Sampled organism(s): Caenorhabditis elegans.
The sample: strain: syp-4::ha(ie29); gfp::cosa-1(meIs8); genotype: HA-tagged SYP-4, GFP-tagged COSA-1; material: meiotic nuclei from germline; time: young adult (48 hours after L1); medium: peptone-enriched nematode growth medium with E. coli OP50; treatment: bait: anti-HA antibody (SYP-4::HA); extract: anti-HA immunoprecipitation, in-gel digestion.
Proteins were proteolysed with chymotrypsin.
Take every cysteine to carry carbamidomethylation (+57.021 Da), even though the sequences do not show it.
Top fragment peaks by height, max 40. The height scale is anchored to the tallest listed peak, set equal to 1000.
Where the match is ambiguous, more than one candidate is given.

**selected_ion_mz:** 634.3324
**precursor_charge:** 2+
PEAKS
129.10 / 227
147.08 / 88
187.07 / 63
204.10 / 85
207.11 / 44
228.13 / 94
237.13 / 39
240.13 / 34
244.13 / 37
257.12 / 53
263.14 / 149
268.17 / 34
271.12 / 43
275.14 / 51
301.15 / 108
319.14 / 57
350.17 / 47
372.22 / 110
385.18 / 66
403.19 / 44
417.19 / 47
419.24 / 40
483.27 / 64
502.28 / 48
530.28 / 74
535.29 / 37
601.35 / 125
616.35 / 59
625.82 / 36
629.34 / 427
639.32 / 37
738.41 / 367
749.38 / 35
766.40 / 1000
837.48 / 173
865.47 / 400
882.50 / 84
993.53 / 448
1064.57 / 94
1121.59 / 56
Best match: MREIVHVQAGQ
Estimated probability: 0.99
Other possibilities: none in contention
Formula: C53H90N18O16S
Monoisotopic mass: 1266.6503 Da
Intensity explained: 78%
Bonds covered: 8 of 10
Measured neutral mass: 1266.650 Da
Order taken from the database: M1-E3
What each peak is: [(147.08, "y1+"), (187.07, "y2-NH3+"), (204.10, "y2+"), (228.13, "internal VQ"), (237.13, "internal VH"), (257.12, "y3-H2O+"), (271.12, "b2-NH3+"), (275.14, "y3+"), (385.18, "y4-H2O+"), (403.19, "y4+"), (417.19, "b3+"), (502.28, "a4+"), (530.28, "b4+"), (601.35, "a5+"), (625.82, "precursor-NH3++"), (629.34, "b5+"), (639.32, "y6+"), (738.41, "a6+"), (749.38, "b6-NH3+"), (766.40, "b6+"), (837.48, "a7+"), (865.47, "b7+"), (993.53, "b8+"), (1064.57, "b9+"), (1121.59, "b10+")]